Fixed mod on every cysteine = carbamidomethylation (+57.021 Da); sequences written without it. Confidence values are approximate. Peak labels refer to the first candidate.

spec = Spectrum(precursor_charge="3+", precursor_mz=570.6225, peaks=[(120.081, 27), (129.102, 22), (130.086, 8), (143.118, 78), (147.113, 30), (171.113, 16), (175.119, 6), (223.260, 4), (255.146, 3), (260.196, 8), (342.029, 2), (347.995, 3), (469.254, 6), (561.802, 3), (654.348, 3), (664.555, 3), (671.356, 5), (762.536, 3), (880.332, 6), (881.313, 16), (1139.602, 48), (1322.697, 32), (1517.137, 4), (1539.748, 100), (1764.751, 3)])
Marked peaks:
immonium F: 120.081
a2: 143.118
b2: 171.113
y1: 175.119
y2-NH3: 255.146
y11: 1322.697
y13: 1539.748
First choice: GIGCSAFQIFSRNPR
Certainty: low
Not ruled out: -
Observed mass: 1708.846 Da

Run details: The biological source of the sample is Nitrososphaera viennensis EN76. For digestion, trypsin was used. Data acquired on Q Exactive Plus. Where isotope peaks gave a fragment's charge, it was converted to its singly charged m/z.